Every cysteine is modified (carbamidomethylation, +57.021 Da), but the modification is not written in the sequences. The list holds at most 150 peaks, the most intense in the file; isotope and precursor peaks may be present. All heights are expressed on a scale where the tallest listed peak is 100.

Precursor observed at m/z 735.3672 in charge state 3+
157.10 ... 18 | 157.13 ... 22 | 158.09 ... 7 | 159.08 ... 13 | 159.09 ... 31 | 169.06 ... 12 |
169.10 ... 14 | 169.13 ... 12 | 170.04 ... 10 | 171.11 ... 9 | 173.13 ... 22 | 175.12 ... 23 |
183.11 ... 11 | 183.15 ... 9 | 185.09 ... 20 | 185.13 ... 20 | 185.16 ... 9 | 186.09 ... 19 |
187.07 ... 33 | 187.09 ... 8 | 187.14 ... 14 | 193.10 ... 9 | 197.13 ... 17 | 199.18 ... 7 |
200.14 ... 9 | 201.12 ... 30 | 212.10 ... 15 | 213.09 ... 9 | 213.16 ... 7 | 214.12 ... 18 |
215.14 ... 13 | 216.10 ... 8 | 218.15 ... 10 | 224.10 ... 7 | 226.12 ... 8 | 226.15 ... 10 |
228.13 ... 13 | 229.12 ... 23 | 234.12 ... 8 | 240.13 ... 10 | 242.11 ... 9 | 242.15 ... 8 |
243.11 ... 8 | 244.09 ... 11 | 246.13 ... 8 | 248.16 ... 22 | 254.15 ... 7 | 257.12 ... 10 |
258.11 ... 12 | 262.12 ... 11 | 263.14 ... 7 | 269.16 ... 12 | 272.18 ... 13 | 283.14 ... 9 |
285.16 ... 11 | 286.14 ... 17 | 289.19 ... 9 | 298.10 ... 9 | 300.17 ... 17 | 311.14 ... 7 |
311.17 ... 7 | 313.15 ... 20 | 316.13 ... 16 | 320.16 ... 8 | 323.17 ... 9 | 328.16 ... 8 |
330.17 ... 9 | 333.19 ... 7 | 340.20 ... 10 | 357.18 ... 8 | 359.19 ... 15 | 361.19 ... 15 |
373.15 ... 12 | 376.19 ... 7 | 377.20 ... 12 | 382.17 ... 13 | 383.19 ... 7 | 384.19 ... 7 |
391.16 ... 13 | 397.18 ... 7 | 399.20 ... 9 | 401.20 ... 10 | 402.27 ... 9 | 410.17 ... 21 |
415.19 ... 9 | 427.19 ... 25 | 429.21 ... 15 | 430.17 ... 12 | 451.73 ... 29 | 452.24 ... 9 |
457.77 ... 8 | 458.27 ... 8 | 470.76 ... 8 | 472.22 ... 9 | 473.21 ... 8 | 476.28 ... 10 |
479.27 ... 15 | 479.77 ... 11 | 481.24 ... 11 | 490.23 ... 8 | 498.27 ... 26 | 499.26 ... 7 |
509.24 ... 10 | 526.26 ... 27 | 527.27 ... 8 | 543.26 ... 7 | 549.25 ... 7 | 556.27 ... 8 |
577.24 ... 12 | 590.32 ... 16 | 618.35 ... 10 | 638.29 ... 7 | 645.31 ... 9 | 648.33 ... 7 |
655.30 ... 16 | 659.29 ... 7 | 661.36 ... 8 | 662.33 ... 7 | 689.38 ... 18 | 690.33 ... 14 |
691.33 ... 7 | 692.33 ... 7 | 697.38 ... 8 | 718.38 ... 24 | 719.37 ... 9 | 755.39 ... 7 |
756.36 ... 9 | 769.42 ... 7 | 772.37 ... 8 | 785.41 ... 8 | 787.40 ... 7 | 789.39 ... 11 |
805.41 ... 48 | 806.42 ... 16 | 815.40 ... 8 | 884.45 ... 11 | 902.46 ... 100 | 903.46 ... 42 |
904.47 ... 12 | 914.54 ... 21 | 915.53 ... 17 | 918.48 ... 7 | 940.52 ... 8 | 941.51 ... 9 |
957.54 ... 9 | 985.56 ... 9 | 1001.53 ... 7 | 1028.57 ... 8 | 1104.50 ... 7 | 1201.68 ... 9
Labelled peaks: y9+ (902.46); y8+ (805.41); y9+ isotope (903.46); imm. W (159.09); y9++ (451.73); internal PSGANV (526.26); internal PSGAN (427.19); y7+ (718.38); y2+ (248.16); internal PSGA (313.15); internal VEG (286.14); b2+ (300.17); y5+ (590.32); y8+ isotope (806.42); y3-H2O+ (359.19); b3+ (429.21); internal NFV (361.19); b5+ (690.33); a2+ (272.18); internal WEN (430.17); y3+ (377.20); internal WENF (577.24); y9+ 2nd isotope (904.47); b6+ (789.39); internal ANV (285.16); y9-H2O+ (884.45); y4+ (476.28); y9++ isotope (452.24); y7+ isotope (719.37); internal PSG (242.11); internal VET (330.17); internal GAN (243.11); b6-NH3+ (772.37); y6+ (661.36); internal PSGANV isotope (527.27); y4-H2O+ (458.27); internal SGA (216.10); internal ENFV (490.23); b9+ (1104.50); b4+ (543.26); y10+ (1001.53); a5+ (662.33); internal PSG-H2O (224.10); y8-H2O+ (787.40); b5+ isotope (691.33)
Sequence: IWENFVEGEVVPSGANVETK
ID confidence: confident, 99%
PTMs: none; Chemical formula: C99H150N24O33; Theoretical neutral mass: 2203.0797 Da; Mass error: +0.0 ppm; Explained intensity: 38%; Order taken from the database: I1-W2, E7-E9, T19-K20

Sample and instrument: Digestion: trypsin. These are HCD spectra.